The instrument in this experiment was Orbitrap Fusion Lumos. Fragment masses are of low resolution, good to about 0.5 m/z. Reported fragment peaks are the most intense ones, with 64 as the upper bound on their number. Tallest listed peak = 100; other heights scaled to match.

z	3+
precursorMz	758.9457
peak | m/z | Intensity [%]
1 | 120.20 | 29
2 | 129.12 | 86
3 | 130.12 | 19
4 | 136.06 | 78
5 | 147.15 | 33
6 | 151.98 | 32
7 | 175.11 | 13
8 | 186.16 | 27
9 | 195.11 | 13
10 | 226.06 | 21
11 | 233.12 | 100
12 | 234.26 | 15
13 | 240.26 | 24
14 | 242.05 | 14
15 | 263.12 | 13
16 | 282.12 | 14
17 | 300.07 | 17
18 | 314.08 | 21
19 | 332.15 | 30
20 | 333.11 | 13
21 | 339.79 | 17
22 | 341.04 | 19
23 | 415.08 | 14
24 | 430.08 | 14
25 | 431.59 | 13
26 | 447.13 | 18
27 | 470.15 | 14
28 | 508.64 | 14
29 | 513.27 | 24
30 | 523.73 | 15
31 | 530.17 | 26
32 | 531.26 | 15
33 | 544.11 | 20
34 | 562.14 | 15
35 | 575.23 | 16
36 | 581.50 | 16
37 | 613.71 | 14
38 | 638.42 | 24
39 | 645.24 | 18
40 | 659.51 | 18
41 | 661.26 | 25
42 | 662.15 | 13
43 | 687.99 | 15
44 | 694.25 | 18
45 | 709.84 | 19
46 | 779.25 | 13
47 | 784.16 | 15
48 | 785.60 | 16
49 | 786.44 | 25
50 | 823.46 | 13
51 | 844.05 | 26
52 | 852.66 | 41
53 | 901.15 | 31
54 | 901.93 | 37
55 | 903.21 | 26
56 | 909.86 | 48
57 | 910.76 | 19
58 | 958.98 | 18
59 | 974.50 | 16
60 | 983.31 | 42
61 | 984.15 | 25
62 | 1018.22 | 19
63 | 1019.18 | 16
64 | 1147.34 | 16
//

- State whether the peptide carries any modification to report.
  Yes, this peptide carries phosphorylation on S5 and phosphorylation on T14.

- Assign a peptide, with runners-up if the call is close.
  1. LFDDS[Phospho]DEKEDEEDT[Phospho]DGKK [almost certain, 99%]

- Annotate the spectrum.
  {"a2+": 233.12, "y1-H2O+": 129.12, "y8-H2O+": 983.31, "y1+": 147.15, "y15-H3PO4++": 901.15, "y3+": 332.15, "imm F": 120.20, "y8-H3PO4+": 903.21, "y5-H3PO4+": 530.17, "y14-H3PO4++": 844.05, "y8-H2O+ 13C": 984.15, "y3-H2O+": 314.08, "y16-H3PO4++": 958.98, "y4+": 447.13, "y6-H3PO4+": 645.24, "y10-H3PO4+": 1147.34, "y4-NH3+": 430.08}

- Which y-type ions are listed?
  y1, y3 and y4.